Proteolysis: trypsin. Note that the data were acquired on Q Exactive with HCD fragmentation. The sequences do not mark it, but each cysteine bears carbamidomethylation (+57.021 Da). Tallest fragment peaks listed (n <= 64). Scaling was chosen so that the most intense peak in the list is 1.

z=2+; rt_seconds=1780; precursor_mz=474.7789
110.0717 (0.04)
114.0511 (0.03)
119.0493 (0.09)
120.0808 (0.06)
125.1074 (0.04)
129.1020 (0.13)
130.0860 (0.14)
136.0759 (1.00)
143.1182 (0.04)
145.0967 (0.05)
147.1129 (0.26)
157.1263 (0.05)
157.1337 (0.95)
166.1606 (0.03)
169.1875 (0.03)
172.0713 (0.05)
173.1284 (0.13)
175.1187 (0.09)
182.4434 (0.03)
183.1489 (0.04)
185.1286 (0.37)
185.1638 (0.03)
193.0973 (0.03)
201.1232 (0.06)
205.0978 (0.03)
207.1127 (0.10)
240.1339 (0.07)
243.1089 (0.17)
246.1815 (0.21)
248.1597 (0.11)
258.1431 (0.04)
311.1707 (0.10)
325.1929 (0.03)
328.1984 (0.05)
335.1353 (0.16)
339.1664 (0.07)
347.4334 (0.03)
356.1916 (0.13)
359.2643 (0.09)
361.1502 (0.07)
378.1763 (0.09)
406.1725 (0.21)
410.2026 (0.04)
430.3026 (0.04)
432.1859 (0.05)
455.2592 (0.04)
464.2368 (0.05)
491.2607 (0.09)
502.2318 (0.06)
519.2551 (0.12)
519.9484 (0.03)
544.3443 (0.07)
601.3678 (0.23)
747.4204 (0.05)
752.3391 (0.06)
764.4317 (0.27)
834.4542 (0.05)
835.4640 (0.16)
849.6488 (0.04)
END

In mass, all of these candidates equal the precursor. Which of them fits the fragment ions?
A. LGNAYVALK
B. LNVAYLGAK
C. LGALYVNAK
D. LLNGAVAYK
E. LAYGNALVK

E

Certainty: confident
Annotated peaks:
ion	m/z
y1-H2O	129.1020
y1-NH3	130.0860
imm. Y	136.0759
y1	147.1129
a2	157.1337
int GN	172.0713
b2	185.1286
int GNA	243.1089
y2	246.1815
int YGN	335.1353
int GNAL	356.1916
y3	359.2643
int AYGN	406.1725
y4	430.3026
a5	491.2607
b5-NH3	502.2318
b5	519.2551
y5	544.3443
y6	601.3678
y7	764.4317
y8	835.4640